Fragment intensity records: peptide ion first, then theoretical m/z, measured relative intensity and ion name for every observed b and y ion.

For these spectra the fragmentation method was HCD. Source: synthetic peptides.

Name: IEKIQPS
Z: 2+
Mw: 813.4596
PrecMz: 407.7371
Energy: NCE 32
peakList:
  106.050: 190  # y1
  203.103: 999  # y2
  243.134: 110  # b2
  331.161: 90  # y3
  371.229: 230  # b3
  444.245: 100  # y4
  484.313: 160  # b4
  572.340: 240  # y5
  701.383: 270  # y6

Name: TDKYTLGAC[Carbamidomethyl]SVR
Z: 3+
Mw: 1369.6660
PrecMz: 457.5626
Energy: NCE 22
peakList:
  175.119: 40  # y1
  217.082: 70  # b2
  261.129: 330  # y4++
  274.187: 60  # y2
  296.647: 170  # y5++
  305.148: 30  # b5++
  325.158: 280  # y6++
  345.177: 30  # b3
  361.219: 430  # y3
  361.690: 80  # b6++
  381.700: 100  # y7++
  390.200: 70  # b7++
  425.719: 80  # b8++
  505.734: 20  # b9++
  508.240: 40  # b4
  521.250: 999  # y4
  577.803: 190  # y10++
  592.287: 300  # y5
  609.288: 380  # b5
  635.316: 280  # y11++
  649.309: 969  # y6
  722.372: 190  # b6
  762.393: 60  # y7
  779.393: 190  # b7
  850.430: 100  # b8
  863.440: 20  # y8
  1026.504: 10  # y9

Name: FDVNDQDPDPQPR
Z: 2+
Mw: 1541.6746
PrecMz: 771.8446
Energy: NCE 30
peakList:
  175.119: 30  # y1
  263.103: 250  # b2
  272.172: 210  # y2
  362.171: 70  # b3
  400.230: 10  # y3
  476.214: 40  # b4
  497.283: 999  # y4
  591.241: 80  # b5
  612.310: 20  # y5
  640.797: 10  # y11++
  709.363: 629  # y6
  719.299: 20  # b6
  824.390: 150  # y7
  834.326: 60  # b7
  952.448: 110  # y8
  1067.475: 140  # y9
  1181.518: 160  # y10
  1280.587: 20  # y11

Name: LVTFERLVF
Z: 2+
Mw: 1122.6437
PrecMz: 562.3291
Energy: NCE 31
peakList:
  166.086: 150  # y1
  213.160: 350  # b2
  265.155: 40  # y2
  314.207: 40  # b3
  373.713: 40  # b6++
  430.255: 30  # b7++
  534.340: 60  # y4
  663.382: 140  # y5
  746.420: 160  # b6
  810.451: 180  # y6
  859.504: 120  # b7
  911.499: 999  # y7
  958.572: 80  # b8
  1010.567: 70  # y8

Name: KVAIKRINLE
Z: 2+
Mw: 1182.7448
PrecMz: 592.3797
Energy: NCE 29
peakList:
  228.171: 147  # b2
  261.145: 63  # y2
  299.208: 84  # b3
  375.187: 21  # y3
  386.737: 21  # y6++
  412.292: 84  # b4
  443.279: 42  # y7++
  462.311: 116  # b8++
  478.798: 547  # y8++
  518.853: 399  # b9++
  528.332: 547  # y9++
  540.387: 32  # b5
  644.373: 147  # y5
  696.488: 53  # b6
  772.468: 326  # y6
  885.552: 221  # y7
  923.615: 32  # b8
  956.589: 999  # y8
  1055.657: 284  # y9

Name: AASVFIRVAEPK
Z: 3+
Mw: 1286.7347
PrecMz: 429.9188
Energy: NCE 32
peakList:
  143.081: 280  # b2
  147.113: 150  # y1
  187.108: 80  # y3++
  230.114: 30  # b3
  244.166: 999  # y2
  406.753: 30  # y7++
  444.245: 10  # y4
  480.287: 220  # y8++
  529.821: 100  # y9++
  543.314: 20  # y5
  573.338: 320  # y10++
  608.856: 100  # y11++
  699.415: 50  # y6
  812.499: 70  # y7
  844.504: 30  # b8
  959.567: 190  # y8
  1058.636: 10  # y9

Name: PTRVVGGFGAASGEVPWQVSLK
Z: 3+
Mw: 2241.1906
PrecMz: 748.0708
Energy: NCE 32
peakList:
  147.113: 190  # y1
  199.108: 50  # b2
  260.197: 40  # y2
  347.229: 100  # y3
  407.732: 30  # b8++
  429.248: 230  # y7++
  436.243: 190  # b9++
  446.297: 120  # y4
  471.761: 140  # b10++
  507.280: 80  # b11++
  550.796: 30  # b12++
  553.346: 80  # b5
  574.356: 90  # y5
  579.307: 30  # b13++
  610.367: 40  # b6
  643.828: 80  # b14++
  667.389: 80  # b7
  693.362: 90  # b15++
  760.435: 100  # y6
  788.412: 60  # y15++
  814.457: 80  # b8
  845.433: 40  # y17++
  857.488: 999  # y7
  871.478: 260  # b9
  942.516: 330  # b10
  944.502: 30  # y19++
  956.556: 130  # y8
  1013.553: 220  # b11
  1085.599: 60  # y9
  1100.585: 50  # b12
  1142.620: 140  # y10
  1157.606: 50  # b13
  1229.652: 130  # y11
  1286.649: 200  # b14
  1300.690: 30  # y12
  1385.717: 60  # b15